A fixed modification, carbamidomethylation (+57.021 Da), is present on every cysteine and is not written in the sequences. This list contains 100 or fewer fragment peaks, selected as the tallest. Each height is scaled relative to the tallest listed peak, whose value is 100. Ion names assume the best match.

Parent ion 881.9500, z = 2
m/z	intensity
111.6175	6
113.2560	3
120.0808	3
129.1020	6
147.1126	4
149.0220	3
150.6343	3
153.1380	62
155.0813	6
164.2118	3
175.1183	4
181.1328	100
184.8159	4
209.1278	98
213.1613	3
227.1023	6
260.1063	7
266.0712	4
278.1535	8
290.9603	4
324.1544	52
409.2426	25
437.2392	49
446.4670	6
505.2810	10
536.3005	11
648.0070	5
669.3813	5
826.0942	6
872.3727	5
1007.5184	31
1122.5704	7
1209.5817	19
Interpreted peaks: y1 (147.1126) | y2 (278.1535) | y4 (505.2810) | y8 (1007.5184) | y10 (1209.5817) | y1-H2O (129.1020) | b2-H2O (209.1278) | b3-H2O (324.1544) | b4-H2O (437.2392) | int. LV (213.1613) | int. PE (227.1023)
Suggested sequence: (ac)-ALDLVSDPEYINLMK (fairly high, 90%)
Formula: C79H127N17O26S
Calculated monoisotopic mass: 1761.8859 Da
Precursor error: -0.3 ppm
Matched intensity: 50%
Source protein: Ubiquitin carboxyl-terminal hydrolase MINDY-3 (MINDY3, Q9H8M7)
Protein positions: 334-348
Organism: Homo sapiens
Order taken from the database: A1-V5, S6-D7, P8-I11, N12-L13

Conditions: organism=Homo sapiens. The protease used was trypsin. MS2 fragmentation method: HCD.